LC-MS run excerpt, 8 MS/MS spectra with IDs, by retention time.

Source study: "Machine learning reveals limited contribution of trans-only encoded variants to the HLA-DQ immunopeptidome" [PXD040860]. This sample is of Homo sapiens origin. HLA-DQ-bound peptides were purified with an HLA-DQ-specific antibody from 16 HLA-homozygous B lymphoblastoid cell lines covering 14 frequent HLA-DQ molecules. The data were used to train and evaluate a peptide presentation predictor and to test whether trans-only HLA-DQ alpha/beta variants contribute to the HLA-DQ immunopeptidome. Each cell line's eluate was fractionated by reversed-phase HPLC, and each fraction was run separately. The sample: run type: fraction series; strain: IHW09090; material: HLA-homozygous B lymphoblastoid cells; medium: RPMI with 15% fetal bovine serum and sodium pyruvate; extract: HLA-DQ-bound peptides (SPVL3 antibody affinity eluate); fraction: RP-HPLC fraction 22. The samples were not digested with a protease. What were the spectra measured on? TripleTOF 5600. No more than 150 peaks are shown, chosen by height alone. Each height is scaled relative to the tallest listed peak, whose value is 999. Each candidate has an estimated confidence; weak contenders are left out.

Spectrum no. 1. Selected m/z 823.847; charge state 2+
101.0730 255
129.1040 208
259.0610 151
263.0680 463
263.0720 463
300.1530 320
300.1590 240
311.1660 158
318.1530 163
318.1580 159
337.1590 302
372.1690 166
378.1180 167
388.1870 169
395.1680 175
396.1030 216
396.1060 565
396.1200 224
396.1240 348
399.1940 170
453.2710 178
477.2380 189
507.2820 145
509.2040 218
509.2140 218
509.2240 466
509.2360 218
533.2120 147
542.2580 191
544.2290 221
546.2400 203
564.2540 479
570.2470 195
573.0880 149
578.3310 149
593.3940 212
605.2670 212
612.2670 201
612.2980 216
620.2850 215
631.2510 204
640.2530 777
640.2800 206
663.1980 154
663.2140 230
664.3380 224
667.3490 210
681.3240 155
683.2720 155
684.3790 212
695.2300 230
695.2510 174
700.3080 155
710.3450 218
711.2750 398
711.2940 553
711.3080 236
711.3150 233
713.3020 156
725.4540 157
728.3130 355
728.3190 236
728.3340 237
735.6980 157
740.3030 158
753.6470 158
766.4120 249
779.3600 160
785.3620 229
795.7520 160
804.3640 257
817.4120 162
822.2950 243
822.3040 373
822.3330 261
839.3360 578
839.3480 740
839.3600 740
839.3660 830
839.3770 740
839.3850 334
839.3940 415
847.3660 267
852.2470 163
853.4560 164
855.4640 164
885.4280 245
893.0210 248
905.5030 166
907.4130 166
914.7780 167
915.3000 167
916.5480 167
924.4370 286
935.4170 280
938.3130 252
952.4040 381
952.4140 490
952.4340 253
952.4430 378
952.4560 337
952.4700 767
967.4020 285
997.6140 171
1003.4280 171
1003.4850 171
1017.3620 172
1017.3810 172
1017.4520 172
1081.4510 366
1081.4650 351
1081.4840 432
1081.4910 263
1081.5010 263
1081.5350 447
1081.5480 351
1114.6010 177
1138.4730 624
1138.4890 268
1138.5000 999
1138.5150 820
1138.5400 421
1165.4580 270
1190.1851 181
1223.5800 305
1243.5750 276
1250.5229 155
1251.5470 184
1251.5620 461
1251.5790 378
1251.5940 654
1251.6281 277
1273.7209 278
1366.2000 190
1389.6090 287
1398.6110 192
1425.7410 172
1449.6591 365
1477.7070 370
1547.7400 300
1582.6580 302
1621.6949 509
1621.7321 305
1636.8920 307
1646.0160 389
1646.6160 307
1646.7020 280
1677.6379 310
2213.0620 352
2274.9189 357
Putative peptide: ANADHMAQIEGLM(ox)DD (confident, 99%)
Mods: oxidation on M13 | Bond coverage: 9 of 14 | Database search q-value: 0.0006 | Order not shown by the fragments: A1-H5
What each peak is:
ion	m/z
y3	396.1060
y6	695.2510
y10	1138.4730
b5	509.2140
b6	640.2530
b7	711.2940
b8	839.3480
b9	952.4340
b10	1081.4650
b11	1138.5000
b12	1251.5790
b13	1398.6110
b9-NH3	935.4170
a9	924.4370
a12	1223.5800

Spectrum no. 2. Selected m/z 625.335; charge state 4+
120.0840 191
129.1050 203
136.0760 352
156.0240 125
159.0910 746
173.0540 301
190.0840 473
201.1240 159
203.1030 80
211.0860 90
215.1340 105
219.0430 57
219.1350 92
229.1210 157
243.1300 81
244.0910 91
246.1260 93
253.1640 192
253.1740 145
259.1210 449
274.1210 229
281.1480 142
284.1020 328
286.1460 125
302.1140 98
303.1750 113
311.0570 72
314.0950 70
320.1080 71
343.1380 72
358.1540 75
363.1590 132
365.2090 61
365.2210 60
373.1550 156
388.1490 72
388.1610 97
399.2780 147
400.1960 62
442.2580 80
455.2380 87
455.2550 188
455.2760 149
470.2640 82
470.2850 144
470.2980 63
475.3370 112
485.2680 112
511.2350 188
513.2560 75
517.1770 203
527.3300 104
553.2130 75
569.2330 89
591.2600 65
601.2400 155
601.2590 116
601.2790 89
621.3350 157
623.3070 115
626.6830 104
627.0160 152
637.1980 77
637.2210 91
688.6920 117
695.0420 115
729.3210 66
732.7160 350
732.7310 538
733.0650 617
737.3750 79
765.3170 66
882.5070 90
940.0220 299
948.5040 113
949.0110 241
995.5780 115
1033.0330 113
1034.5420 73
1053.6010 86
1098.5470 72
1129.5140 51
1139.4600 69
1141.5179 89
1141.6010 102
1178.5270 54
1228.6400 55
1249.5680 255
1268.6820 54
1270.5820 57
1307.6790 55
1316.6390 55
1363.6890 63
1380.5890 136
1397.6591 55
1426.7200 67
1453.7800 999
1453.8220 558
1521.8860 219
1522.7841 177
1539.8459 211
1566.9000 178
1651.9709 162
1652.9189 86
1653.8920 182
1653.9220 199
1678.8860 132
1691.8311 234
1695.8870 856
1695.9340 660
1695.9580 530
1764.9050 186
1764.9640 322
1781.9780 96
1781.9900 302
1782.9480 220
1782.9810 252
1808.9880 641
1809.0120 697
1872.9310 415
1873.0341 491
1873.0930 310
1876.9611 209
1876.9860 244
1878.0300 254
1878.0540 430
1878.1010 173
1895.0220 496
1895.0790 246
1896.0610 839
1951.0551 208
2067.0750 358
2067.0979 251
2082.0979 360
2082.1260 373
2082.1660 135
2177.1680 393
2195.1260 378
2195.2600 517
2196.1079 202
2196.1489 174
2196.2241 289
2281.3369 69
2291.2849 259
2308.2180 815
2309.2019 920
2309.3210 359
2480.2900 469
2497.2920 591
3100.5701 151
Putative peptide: LRAEQQRLKSQDLELSWNLNG (probable, 90%)
Mods: none | Bond coverage: 11 of 20 | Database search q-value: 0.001 | Order not shown by the fragments: L1-E4, Q5-R7, K9-D12, N20-G21
What each peak is:
ion	m/z
y2	190.0840
b4	470.2640
b7	882.5070
b8	995.5780
b12	1453.7800
b12+++	485.2680
b13	1566.9000
b14	1695.9340
b15	1808.9880
b16	1896.0610
b16++	948.5040
b17	2082.0979
b18+++	732.7160
y2-NH3	173.0540
b2-NH3	253.1640
b14-NH3	1678.8860
b16-H2O	1878.0300
b16-NH3++	940.0220
b17-NH3++	1033.0330
SWN internal	388.1610
Imm-W	159.0910
b16++ 13C	949.0110

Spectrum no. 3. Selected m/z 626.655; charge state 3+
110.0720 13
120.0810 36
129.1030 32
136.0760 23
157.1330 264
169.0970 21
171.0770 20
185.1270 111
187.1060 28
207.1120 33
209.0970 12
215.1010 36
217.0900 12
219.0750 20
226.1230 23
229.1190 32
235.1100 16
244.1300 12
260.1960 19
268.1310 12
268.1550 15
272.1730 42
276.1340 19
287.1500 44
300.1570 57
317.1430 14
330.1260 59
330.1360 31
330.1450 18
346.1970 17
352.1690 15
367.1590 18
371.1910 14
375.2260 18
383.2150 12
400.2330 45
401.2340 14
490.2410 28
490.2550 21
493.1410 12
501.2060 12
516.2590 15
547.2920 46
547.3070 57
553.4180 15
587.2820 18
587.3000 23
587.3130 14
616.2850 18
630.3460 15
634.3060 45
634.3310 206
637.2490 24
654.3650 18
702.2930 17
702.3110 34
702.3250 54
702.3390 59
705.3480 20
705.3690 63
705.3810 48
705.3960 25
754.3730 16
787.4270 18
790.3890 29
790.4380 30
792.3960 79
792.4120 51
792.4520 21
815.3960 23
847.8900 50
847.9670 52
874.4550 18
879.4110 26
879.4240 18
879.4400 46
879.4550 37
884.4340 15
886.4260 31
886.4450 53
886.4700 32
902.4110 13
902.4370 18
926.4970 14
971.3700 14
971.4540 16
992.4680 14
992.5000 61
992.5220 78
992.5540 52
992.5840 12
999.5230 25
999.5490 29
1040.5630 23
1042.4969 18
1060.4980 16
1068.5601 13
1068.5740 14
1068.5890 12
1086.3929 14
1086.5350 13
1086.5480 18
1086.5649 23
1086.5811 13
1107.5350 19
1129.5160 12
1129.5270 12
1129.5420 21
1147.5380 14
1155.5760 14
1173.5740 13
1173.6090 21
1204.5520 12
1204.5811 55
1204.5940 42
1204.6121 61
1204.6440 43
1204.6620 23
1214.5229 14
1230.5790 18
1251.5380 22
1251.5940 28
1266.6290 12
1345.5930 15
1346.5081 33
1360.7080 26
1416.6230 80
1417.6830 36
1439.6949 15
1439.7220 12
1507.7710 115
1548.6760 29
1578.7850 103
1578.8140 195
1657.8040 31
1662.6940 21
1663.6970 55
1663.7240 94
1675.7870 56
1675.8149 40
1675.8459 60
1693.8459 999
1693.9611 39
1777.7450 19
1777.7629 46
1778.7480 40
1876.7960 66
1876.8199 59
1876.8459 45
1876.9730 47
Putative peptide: AIDAFRPDLSSASFQRP (confident, 99%)
Mods: none | Bond coverage: 14 of 16 | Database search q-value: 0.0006 | Order not shown by the fragments: A1-I2, R16-P17
What each peak is:
ion	m/z
y2	272.1730
y3	400.2330
y4	547.2920
y5	634.3310
y6	705.3690
y7	792.3960
y8	879.4240
y9	992.5220
y10	1107.5350
y11	1204.5940
y12	1360.7080
y13	1507.7710
y14	1578.8140
y15	1693.8459
b2	185.1270
b3	300.1570
b4	371.1910
b8	886.4450
b9	999.5230
b10	1086.5649
b11	1173.6090
b11++	587.3000
y15-H2O	1675.8149
b10-H2O	1068.5601
b11-H2O	1155.5760
a2	157.1330
SF-CO internal	207.1120
ID internal	229.1190
SF internal	235.1100
FQ internal	276.1340
FRP internal	401.2340
DAFR internal	490.2410
FRPD internal	516.2590
Imm-F	120.0810

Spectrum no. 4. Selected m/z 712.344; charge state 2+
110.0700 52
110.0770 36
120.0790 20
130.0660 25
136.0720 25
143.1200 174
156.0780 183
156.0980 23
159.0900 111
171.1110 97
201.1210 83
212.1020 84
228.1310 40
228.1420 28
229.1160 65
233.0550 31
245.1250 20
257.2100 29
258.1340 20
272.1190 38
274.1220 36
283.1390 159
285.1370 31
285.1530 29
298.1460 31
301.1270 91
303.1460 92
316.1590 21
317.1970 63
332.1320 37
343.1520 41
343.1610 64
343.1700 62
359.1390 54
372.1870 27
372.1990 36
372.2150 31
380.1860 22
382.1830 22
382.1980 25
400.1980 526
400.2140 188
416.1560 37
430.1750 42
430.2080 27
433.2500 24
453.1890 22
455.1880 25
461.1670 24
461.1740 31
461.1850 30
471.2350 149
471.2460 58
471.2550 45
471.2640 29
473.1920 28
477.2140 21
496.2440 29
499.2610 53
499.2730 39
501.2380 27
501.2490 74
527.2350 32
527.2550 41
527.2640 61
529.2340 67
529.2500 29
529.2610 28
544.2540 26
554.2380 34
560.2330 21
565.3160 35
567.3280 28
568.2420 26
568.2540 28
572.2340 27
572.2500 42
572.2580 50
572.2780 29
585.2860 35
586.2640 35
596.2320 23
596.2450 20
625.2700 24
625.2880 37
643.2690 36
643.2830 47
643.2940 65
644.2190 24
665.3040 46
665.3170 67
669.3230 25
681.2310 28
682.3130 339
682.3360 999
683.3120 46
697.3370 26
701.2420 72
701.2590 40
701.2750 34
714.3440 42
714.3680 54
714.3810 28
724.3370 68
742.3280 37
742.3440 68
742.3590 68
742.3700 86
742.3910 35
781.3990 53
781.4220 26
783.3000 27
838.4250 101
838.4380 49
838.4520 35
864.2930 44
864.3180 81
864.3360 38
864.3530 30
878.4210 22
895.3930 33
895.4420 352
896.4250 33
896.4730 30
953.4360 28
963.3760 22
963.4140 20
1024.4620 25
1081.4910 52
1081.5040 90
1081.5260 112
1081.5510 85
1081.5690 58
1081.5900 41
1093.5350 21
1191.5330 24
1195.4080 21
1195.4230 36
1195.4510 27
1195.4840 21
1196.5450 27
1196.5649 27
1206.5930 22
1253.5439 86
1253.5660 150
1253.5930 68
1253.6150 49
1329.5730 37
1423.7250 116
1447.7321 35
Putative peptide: AVGDWGGVPNAPFH (confident, 99%)
Mods: none | Bond coverage: 12 of 13 | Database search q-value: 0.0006 | Order not shown by the fragments: A1-V2
What each peak is:
ion	m/z
y1	156.0780
y2	303.1460
y3	400.1980
y4	471.2350
y5	585.2860
y6	682.3360
y7	781.3990
y8	838.4250
y9	895.4420
y10	1081.5260
y11	1196.5450
y12	1253.5660
b2	171.1110
b3	228.1310
b4	343.1610
b5	529.2340
b6	586.2640
b7	643.2830
b8	742.3590
b10	953.4360
y2-H2O	285.1370
y6-NH3	665.3040
y9-NH3	878.4210
b6-H2O	568.2540
b7-H2O	625.2700
b8-H2O	724.3370
a2	143.1200
a5	501.2490
PN internal	212.1020
PNA internal	283.1390
WGG internal	301.1270
GDWG internal	416.1560
NAPF internal	430.2080
PNAPF internal	527.2640
Imm-H	110.0700
Imm-F	120.0790
Imm-W	159.0900

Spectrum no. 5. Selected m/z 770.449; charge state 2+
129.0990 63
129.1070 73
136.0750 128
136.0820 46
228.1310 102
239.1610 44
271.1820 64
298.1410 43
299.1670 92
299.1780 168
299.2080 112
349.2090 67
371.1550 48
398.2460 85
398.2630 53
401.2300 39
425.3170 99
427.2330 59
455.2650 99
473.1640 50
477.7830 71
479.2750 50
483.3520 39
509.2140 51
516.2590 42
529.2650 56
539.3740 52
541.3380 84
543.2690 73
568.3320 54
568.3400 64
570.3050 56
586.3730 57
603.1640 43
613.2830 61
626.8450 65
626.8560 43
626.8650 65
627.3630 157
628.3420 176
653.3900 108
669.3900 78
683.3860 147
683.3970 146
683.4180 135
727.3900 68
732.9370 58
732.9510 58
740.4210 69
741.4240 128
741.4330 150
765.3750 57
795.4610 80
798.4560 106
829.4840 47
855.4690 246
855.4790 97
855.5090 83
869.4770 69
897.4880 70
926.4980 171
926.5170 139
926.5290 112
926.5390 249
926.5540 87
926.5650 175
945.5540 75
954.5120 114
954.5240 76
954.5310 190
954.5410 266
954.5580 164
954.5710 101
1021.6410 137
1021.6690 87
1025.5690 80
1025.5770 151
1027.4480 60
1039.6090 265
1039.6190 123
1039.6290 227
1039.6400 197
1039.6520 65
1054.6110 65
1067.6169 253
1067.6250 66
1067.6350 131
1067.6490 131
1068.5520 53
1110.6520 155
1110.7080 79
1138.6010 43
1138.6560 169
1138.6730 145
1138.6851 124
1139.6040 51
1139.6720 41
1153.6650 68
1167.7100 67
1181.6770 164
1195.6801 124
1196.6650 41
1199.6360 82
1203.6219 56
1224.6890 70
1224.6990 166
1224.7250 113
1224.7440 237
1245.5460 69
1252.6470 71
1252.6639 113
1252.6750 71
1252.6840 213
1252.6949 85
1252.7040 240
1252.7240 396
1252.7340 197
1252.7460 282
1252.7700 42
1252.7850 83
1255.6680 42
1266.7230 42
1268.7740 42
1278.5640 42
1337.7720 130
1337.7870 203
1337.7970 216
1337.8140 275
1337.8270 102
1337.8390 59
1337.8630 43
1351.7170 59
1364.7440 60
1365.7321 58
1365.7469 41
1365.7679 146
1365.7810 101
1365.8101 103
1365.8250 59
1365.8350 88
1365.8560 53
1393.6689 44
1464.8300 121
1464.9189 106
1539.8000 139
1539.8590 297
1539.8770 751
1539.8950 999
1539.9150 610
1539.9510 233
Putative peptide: DRKEVLGGVIAGGLVG (probable, 90%)
Mods: none | Bond coverage: 13 of 15 | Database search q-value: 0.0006 | Order not shown by the fragments: D1-R2, K3-E4
What each peak is:
ion	m/z
y14	1268.7740
b4	529.2650
b5	628.3420
b6	741.4240
b7	798.4560
b8	855.4690
b9	954.5410
b10	1067.6169
b11	1138.6560
b12	1195.6801
b13	1252.7040
b13++	626.8450
b14	1365.7810
b14++	683.3970
b15++	732.9370
a9	926.5390
a10	1039.6290
a13	1224.6990
a14	1337.7870
parent	1539.8950

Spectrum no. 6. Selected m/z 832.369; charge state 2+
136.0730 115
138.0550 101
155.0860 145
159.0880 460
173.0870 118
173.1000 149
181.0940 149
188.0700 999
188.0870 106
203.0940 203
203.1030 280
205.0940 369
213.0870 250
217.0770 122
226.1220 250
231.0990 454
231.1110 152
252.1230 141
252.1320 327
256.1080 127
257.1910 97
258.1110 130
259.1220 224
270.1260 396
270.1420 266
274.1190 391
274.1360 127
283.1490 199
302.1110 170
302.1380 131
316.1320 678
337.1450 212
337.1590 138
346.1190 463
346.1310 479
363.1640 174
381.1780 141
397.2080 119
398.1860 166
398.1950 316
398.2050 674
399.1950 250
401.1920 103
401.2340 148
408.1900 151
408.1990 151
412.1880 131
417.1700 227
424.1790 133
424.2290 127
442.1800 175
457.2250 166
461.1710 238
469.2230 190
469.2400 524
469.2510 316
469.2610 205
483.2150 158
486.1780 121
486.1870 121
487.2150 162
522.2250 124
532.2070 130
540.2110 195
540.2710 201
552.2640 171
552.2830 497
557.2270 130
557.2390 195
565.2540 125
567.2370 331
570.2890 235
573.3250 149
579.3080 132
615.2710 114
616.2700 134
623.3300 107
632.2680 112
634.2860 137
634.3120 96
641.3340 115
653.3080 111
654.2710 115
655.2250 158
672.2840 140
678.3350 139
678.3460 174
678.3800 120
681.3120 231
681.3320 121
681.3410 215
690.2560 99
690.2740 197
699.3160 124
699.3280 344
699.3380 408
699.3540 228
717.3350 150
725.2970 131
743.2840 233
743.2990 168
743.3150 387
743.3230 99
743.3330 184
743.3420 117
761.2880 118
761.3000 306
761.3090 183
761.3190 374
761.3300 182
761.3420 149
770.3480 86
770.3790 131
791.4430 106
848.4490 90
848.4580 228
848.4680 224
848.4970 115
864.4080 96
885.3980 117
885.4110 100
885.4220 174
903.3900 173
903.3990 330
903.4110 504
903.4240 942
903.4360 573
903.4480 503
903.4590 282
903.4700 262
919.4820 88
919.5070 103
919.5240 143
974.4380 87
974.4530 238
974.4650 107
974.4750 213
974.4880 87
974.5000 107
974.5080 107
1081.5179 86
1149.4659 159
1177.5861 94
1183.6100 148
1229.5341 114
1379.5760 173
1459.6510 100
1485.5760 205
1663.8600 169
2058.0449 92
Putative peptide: TEDWSAAPTAQATEW (confident, 99%)
Mods: none | Bond coverage: 8 of 14 | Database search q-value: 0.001 | Order not shown by the fragments: T1-E2, S5-A6, P8-A10, Q11-A12, T13-E14
What each peak is:
ion	m/z
y1	205.0940
y5	634.2860
y8	903.4240
y9	974.4530
b2	231.0990
b3	346.1190
b4	532.2070
b6	690.2740
b7	761.3090
b12	1229.5341
b14	1459.6510
y2-H2O	316.1320
y3-H2O	417.1700
y5-H2O	616.2700
y8-H2O	885.4220
b2-H2O	213.0870
b7-H2O	743.2990
a2	203.1030

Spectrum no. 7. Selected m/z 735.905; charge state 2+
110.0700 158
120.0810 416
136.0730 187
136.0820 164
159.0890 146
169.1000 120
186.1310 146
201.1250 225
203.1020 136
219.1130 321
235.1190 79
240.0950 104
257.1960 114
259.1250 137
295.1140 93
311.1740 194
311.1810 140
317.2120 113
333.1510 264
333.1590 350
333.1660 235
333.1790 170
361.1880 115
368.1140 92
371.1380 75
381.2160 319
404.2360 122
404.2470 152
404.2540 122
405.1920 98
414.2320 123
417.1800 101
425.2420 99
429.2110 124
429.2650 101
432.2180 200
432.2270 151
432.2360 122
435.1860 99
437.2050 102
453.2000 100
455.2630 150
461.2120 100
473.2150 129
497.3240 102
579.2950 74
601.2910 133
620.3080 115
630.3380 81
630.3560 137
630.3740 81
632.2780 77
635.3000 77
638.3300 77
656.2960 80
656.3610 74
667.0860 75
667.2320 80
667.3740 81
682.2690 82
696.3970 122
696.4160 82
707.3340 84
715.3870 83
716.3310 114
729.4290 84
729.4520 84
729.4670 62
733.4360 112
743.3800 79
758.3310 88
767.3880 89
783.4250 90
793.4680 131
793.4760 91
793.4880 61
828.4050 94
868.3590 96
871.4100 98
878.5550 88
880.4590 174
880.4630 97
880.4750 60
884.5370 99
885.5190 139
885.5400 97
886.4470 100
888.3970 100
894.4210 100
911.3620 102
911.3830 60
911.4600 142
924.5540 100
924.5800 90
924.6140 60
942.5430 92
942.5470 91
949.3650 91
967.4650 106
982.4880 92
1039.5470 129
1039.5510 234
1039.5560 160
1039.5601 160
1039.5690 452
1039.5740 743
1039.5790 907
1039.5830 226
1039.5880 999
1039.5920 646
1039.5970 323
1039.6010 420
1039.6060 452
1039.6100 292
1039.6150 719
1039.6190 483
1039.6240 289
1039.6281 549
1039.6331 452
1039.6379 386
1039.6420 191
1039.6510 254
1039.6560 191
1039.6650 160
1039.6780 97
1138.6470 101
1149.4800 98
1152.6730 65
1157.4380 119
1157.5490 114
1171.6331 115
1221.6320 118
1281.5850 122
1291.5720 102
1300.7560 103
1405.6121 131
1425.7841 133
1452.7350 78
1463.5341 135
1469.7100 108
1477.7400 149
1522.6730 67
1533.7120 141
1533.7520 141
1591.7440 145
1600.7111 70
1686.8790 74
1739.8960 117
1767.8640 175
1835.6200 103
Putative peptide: AFNVPGGVVAVGRLD (probable, 90%)
Mods: none | Bond coverage: 7 of 14 | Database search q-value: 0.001 | Order not shown by the fragments: A1-F2, G7-V8, A10-D15
What each peak is:
ion	m/z
y6	630.3560
y7	729.4290
y9	885.5190
y10	942.5430
y11	1039.5880
y12	1138.6470
b2	219.1130
b3	333.1590
b4	432.2270
Imm-F	120.0810

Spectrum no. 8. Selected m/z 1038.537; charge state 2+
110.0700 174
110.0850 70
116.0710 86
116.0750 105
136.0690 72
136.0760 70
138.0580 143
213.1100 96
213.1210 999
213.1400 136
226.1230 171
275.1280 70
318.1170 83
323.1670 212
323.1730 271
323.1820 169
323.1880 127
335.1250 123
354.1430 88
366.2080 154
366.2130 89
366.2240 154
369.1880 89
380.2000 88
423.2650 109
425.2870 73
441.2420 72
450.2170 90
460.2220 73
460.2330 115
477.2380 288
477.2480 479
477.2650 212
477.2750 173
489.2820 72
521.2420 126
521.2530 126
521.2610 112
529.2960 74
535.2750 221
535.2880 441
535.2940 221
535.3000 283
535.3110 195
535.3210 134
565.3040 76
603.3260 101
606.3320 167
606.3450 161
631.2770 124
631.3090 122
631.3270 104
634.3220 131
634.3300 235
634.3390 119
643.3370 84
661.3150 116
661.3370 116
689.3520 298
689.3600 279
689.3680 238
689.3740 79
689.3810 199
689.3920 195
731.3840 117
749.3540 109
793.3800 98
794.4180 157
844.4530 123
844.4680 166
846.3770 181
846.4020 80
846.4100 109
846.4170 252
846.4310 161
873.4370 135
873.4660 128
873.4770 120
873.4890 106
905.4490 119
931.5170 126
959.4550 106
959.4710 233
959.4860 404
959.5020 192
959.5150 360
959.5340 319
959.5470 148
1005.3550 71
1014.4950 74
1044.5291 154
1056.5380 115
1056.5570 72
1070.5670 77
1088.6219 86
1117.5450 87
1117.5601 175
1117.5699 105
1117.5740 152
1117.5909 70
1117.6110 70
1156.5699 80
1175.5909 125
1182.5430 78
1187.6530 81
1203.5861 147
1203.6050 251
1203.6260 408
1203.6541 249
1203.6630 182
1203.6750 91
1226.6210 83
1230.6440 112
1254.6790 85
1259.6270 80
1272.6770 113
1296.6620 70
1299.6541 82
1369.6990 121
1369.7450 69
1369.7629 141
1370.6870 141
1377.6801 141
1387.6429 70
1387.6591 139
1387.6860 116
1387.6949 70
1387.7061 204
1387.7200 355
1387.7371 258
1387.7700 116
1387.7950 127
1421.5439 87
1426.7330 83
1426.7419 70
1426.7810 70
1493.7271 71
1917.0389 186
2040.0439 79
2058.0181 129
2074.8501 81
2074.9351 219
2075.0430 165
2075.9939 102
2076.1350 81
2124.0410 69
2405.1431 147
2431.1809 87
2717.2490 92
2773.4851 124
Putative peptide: DPLPAHSGALPFPSPGPPQPP (probable, 90%)
Mods: none | Bond coverage: 9 of 20 | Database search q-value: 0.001 | Order not shown by the fragments: D1-H6, S7-A9, P13-S14, P15-G16, P17-Q19
What each peak is:
ion	m/z
y1	116.0710
y2	213.1210
y5	535.2880
y7	689.3600
y9	873.4370
y11	1117.5699
y12	1230.6440
b6	631.3270
b9	846.4100
b10	959.5020
b11	1056.5380
b12	1203.6260
b14	1387.7061
y3-H2O	323.1730
b14-H2O	1369.6990
a6	603.3260
Imm-H	110.0700